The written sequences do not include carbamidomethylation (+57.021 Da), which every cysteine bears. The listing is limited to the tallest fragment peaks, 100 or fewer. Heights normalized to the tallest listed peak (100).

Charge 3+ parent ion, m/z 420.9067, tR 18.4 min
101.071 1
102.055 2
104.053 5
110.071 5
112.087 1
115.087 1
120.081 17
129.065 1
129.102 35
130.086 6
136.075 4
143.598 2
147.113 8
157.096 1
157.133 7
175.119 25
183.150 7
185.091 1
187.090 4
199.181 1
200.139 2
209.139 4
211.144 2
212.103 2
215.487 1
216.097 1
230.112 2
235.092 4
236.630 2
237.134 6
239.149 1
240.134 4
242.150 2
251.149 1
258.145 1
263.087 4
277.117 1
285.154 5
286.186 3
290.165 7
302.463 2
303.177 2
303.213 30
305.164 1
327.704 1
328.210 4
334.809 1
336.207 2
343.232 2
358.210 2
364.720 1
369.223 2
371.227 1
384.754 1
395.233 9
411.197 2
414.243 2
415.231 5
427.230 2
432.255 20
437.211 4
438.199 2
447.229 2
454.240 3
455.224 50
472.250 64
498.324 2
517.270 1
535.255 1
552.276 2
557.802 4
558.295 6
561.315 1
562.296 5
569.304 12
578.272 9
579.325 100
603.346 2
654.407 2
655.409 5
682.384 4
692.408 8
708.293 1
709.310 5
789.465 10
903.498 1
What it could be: {"KQTNPLFEKR": 0.99}
Chemical formula: C56H93N17O16
Bond coverage: 7 of 9
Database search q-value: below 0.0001
Neutral mass: 1259.698 Da
Fragment ions: y1 (175.12) | y2 (303.21) | y3 (432.26) | y4 (579.33) | y4 2+ (290.17) | y5 (692.41) | y6 (789.47) | y6 2+ (395.23) | y7 (903.50) | b3 (358.21) | b4 (472.25) | b4 2+ (236.63) | b5 (569.30) | b5 2+ (285.15) | b6 (682.38) | b7 2+ (415.23) | y2-NH3 (286.19) | y2-NH3 2+ (143.60) | y3-H2O (414.24) | y4-H2O (561.32) | y4-NH3 (562.30) | y9-H2O 2+ (557.80) | y9-NH3 2+ (558.30) | b2-H2O (239.15) | b2-NH3 (240.13) | b2-H2O 2+ (120.08) | b4-H2O (454.24) | b4-NH3 (455.22) | b5-NH3 (552.28) | int PL-CO (183.15) | int PL (211.14) | int NP (212.10) | int TN (216.10) | int QT (230.11) | int EK (258.15) | int FE (277.12) | immonium Q (101.07) | immonium E (102.06) | immonium R-NH3 (112.09)

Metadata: Taxon: Nasonia vitripennis. Peptides were produced with trypsin as the protease. MS used: Q Exactive HF.